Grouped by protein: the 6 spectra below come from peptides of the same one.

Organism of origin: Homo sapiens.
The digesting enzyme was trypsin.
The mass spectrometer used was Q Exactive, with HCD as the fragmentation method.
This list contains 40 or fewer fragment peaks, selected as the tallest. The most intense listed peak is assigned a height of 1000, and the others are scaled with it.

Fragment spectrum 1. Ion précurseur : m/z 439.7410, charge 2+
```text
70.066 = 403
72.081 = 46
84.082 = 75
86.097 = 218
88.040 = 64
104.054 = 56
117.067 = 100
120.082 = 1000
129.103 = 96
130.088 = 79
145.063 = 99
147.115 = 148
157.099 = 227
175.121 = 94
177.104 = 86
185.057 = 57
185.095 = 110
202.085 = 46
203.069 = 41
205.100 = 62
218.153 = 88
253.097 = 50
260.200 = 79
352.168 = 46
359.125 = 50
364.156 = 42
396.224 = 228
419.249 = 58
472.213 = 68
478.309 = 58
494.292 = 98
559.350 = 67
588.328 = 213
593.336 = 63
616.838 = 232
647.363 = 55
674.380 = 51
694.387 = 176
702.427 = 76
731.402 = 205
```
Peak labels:
147.115	y1 +K
218.153	y2 +A
478.309	y4 +FL
593.336	y5 +D
694.387	y6 +T
396.224	y7++ +P
185.095	b2 +SP
129.103	y1-H2O
130.088	y1-NH3
157.099	a2
364.156	int TDF
70.066	P immonium
84.082	K-NH3 immonium
86.097	L/I immonium
88.040	D immonium
120.082	F immonium
Best hit: SPTDFLAK (high, 99%)

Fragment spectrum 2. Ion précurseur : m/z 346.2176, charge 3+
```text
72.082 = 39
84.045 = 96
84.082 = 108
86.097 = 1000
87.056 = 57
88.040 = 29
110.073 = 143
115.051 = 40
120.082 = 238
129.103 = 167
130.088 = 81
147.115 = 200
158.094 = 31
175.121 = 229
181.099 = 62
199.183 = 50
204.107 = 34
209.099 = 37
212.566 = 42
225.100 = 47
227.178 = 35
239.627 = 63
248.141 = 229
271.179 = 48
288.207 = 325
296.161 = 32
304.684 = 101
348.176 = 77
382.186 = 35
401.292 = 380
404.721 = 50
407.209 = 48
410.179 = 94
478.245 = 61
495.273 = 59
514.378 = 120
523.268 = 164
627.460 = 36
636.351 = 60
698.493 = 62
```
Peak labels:
175.121	y1 +R
288.207	y2 +L
401.292	y3 +L
514.378	y4 +L
627.460	y5 +L
698.493	y6 +A
115.051	b2 +GG
410.179	b5 +SHA
523.268	b6 +L
636.351	b7 +L
158.094	y1-NH3
271.179	y2-NH3
87.056	a2
382.186	a5
495.273	a6
199.183	int LL-CO
225.100	int SH
227.178	int LL
86.097	L/I immonium
110.073	H immonium
Best hit: GGSHALLLLR (high, 99%)

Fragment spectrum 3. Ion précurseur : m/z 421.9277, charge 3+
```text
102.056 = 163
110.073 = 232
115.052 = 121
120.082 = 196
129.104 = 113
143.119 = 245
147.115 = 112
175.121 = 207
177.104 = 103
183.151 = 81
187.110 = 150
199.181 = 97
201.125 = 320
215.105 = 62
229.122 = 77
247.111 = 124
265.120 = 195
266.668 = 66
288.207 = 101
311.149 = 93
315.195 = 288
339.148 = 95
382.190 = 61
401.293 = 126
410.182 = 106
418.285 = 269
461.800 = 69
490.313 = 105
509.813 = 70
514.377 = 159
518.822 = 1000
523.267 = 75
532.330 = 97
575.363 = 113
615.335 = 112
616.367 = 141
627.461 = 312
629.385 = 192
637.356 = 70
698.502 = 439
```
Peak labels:
175.121	y1 +R
288.207	y2 +L
401.293	y3 +L
514.377	y4 +L
627.461	y5 +L
698.502	y6 +A
418.285	y7++ +H
461.800	y8++ +S
490.313	y9++ +G
518.822	y10++ +G
575.363	y11++ +L
115.052	b2 +GG
509.813	y10-H2O++
339.148	int GGSH
110.073	H immonium
Best hit: GGLGGSHALLLLR (high, 99%)

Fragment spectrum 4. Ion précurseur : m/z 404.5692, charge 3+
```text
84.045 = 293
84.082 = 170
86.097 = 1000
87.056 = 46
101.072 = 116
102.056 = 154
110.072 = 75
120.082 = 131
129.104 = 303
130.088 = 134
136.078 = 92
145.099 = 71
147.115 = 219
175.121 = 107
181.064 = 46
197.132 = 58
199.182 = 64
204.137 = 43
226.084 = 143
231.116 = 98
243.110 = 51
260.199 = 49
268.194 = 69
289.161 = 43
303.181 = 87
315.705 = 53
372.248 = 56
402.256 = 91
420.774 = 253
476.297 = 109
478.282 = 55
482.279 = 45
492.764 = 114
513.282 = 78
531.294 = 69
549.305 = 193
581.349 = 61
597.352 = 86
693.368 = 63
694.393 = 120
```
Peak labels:
147.115	y1 +K
260.199	y2 +L
315.705	y5++ +RDV
372.248	y6++ +I
420.774	y7++ +P
129.104	y1-H2O
130.088	y1-NH3
476.297	y8-NH3++
226.084	b2-H2O
102.056	a1
243.110	int NQ
482.279	int PIRD
581.349	int PIRDV
84.045	E-H2O immonium
84.082	K-NH3 immonium
86.097	L/I immonium
87.056	N immonium
101.072	Q immonium
Best hit: ENQPIRDVLK (high, 99%)

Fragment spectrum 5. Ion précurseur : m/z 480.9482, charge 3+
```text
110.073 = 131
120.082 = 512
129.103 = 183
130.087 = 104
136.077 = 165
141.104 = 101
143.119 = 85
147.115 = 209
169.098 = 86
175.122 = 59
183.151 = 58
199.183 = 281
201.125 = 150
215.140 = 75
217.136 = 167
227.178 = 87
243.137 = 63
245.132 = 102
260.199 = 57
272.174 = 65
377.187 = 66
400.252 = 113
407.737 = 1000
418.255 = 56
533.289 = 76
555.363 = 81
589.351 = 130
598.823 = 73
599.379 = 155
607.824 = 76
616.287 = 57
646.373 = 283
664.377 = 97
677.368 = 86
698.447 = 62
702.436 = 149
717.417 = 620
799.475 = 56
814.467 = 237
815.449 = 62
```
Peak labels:
147.115	y1 +K
260.199	y2 +I
599.379	y5 +PEL
698.447	y6 +V
418.255	y7++ +H
607.824	y10++ +ESY
664.377	y11++ +L
227.178	b2 +LL
129.103	y1-H2O
130.087	y1-NH3
598.823	y10-H2O++
199.183	a2
110.073	H immonium
136.077	Y immonium
Best hit: LLESYHVPELIK (high, 99%)

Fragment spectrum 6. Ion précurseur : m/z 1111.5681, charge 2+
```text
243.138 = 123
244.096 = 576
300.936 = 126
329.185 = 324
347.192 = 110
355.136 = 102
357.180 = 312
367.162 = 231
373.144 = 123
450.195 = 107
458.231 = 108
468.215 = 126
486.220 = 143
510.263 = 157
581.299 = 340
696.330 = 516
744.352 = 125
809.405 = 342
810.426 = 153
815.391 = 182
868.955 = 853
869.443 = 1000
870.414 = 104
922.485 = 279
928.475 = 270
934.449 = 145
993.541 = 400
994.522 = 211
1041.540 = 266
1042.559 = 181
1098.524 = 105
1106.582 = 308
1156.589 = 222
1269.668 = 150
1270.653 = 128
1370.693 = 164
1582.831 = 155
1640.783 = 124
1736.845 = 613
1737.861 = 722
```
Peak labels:
347.192	y3 +AEK
510.263	y4 +Y
581.299	y5 +A
696.330	y6 +N(deam)
809.405	y7 +L
922.485	y8 +L
993.541	y9 +A
1269.668	y11 +YL
1370.693	y12 +T
1582.831	y14 +PD
1736.845	y16 +PG
868.955	y16++
244.096	b3 +DAG
357.180	b4 +I
486.220	b5 +E
329.185	y3-H2O
468.215	b5-H2O
458.231	a5
243.138	int IE
367.162	int PGPD
1737.861	y16 isotope
Best hit: DAGIEPGPDTYLALLN(deam)AYAEK (high, 99%)

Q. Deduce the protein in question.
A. Leucine-rich PPR motif-containing protein, mitochondrial (LRPPRC, P42704).

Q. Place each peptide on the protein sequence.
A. GGLGGSHALLLLR (116-128), GGSHALLLLR (119-128), SPTDFLAK (180-187), DAGIEPGPDTYLALLNAYAEK (260-280), LLESYHVPELIK (629-640), ENQPIRDVLK (674-683).

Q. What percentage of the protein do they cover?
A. 5% of the protein: 64 of 1394 residues.